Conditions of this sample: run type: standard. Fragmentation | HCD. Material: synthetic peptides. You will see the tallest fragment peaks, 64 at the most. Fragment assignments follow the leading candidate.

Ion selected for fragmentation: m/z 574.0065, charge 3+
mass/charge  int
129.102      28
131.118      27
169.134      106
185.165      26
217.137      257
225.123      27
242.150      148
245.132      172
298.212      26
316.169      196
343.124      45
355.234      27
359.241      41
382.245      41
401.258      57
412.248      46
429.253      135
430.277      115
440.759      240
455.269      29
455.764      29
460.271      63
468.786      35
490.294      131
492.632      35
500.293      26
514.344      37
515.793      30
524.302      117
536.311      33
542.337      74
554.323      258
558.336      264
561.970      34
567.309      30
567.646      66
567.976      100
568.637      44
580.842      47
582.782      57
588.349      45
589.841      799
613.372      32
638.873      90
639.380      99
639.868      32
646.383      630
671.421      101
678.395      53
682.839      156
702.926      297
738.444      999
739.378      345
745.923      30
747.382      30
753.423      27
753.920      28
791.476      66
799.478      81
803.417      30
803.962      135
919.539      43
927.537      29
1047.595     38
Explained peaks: y8++ 412.248, y9++ +G 440.759, y10++ +V 490.294, y11++ +Q 554.323, y12++ +A 589.841, y13++ +L 646.383, y14++ +L 702.926, y15++ +A 738.444, y15+++ 492.632, y16++ +M 803.962, y16+++ 536.311, b2 +LM 245.132, b3 +A 316.169, b4 +L 429.253, b5 +L 542.337, b6 +A 613.372, a2 217.137, a4 401.258, a5 514.344, ALL internal 298.212
Best hit: LMALLAQVGPGLGPRAR [0.99]
Modified residues: none | Elemental formula: C76H134N24O19S | Calculated mass: 1718.9978 Da | Error: -0.1 ppm | Bonds covered: 9 of 16 | Precursor neutral mass: 1718.998 Da | Order not fixed by the main ion series: P10-R17